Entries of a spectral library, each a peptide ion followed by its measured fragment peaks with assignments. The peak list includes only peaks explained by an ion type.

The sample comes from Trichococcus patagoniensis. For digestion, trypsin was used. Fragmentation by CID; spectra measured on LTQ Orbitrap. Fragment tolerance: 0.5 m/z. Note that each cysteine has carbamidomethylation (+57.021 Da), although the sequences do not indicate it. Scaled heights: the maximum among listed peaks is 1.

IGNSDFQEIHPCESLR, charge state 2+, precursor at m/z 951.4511
375.3 (0.033) [y3]
504.3 (0.021) [y4]
664.2 (0.020) [y5]
708.5 (0.115) [y11^2+]
761.4 (0.862) [y6]
766.0 (0.025) [y12^2+]
866.4 (0.071) [y14^2+]
891.5 (0.062) [b8]
892.3 (0.020) [b8 isotope]
895.0 (0.053) [y15^2+]
898.3 (0.667) [y7]
899.3 (0.289) [y7 isotope]
942.6 (0.118) [prec-H2O^2+]
986.3 (0.062) [b9-H2O]
1004.5 (0.142) [b9]
1005.4 (0.023) [b9 isotope]
1011.3 (0.220) [y8]
1012.5 (0.096) [y8 isotope]
1113.5 (0.038) [a10]
1124.3 (0.083) [b10-NH3]
1125.3 (0.029) [b10-NH3 isotope]
1140.6 (0.198) [y9]
1141.4 (1.000) [b10]
1142.5 (0.374) [b10 isotope]
1268.5 (0.070) [y10]
1269.5 (0.030) [y10 isotope]
1415.5 (0.112) [y11]
1416.5 (0.059) [y11 isotope]
Assignment confidence: 0.99